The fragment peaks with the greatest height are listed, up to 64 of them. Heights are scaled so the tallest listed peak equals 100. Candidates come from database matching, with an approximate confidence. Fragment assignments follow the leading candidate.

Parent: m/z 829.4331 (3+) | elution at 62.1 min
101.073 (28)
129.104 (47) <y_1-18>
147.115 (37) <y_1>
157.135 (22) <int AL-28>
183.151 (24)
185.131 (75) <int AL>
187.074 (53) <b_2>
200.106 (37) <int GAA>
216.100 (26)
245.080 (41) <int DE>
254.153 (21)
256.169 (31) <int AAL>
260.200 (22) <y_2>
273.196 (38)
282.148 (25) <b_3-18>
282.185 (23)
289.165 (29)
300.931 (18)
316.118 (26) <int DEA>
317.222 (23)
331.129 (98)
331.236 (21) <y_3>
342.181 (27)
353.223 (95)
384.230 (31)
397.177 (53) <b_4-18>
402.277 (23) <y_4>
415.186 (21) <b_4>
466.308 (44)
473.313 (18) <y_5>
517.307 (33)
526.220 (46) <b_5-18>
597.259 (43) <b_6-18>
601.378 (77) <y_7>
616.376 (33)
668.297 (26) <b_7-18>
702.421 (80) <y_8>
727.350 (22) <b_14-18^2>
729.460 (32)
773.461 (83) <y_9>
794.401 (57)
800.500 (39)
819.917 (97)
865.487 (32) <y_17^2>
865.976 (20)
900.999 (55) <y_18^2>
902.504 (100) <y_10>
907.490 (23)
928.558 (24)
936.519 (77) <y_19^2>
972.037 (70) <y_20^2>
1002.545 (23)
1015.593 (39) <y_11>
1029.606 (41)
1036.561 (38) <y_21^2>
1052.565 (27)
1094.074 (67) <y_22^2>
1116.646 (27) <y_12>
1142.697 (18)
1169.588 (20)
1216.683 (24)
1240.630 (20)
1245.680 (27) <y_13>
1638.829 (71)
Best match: EGLDEAAANELKETLEATGAAAALK
ID confidence: fair, 75%
Close rivals: none

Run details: The sample: material: bacterial cells; medium: meat simulation medium; time: exponential growth phase. The protease used was trypsin. The spectra come from Q Exactive HF-X, and fragmentation was by HCD.